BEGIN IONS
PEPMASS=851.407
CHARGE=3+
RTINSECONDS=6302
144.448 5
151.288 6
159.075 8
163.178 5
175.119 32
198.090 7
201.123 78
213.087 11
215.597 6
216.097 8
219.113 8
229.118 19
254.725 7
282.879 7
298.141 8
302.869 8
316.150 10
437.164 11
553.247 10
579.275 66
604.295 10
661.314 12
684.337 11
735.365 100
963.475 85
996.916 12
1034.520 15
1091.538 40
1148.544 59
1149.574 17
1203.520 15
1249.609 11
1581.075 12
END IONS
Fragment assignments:
- internal-TG, 159.075
- y1, 175.119
- internal-NT-H2O, 198.090
- a2, 201.123
- internal-NT, 216.097
- b2, 229.118
- b3-H2O, 298.141
- b3, 316.150
- y5, 579.275
- y6-NH3, 661.314
- y7, 735.365
- y9, 963.475
- y10, 1034.520
- y11, 1091.538
- y12, 1148.544
- y13, 1249.609
Match: DLSSNTQALTGTNTGGAIDGVSTTDR (prob. 0.90)
Modifications: none | Elemental formula: C101H170N32O45 | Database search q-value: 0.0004 | Protein match: Ferrienterobactin receptor (fepA, P05825) | Protein positions: 398-423

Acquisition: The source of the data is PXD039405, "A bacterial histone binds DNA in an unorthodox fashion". Experimental condition: organism: Bdellovibrio bacteriovorus; material: cells; extract: whole cell extract; method: Q Exactive, HCD, 120 min gradient. The digesting enzyme was trypsin. MS/MS fragmentation: HCD.